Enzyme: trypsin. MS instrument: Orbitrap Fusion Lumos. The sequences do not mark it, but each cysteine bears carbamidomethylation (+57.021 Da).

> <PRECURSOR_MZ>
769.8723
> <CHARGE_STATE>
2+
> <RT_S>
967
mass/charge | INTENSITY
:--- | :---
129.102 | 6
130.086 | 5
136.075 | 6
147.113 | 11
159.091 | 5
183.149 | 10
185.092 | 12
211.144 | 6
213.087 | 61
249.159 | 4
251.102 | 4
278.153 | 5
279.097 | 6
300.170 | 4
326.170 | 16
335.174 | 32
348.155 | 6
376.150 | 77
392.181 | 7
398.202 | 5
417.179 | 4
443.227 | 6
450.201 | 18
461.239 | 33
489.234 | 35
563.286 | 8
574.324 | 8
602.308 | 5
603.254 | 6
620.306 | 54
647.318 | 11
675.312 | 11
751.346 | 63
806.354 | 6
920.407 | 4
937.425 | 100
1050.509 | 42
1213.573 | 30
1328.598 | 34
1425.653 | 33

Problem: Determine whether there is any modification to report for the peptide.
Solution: No, nothing to report.

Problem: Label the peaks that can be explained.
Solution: y(8) at 937.43, internal-PDY at 376.15, y(7) at 751.35, internal-PD at 213.09, y(6) at 620.31, y(9) at 1050.51, b(4) at 489.23, y(11) at 1328.60, y(12) at 1425.65, a(4) at 461.24, y(3) at 335.17, y(10) at 1213.57, y(4) at 450.20, b(3) at 326.17, internal-PD-CO at 185.09, internal-PDYLW at 675.31, y(1) at 147.11, a(2) at 183.15, y(5) at 563.29, internal-DYL at 392.18, immonium Y at 136.08, b(2) at 211.14, internal-PDYLWM at 806.35, y(1)-H2O at 129.10, internal-DY at 279.10, immonium W at 159.09, y(1)-NH3 at 130.09, y(2) at 278.15, internal-DY-CO at 251.10, internal-MGLD at 417.18, internal-LW at 300.17, y(8)-NH3 at 920.41

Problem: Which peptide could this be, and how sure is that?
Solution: IPDYLWMGLDGMK
Reliability: very high, 99%

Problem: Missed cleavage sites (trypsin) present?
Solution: None present.

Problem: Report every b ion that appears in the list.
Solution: b2, b3 and b4.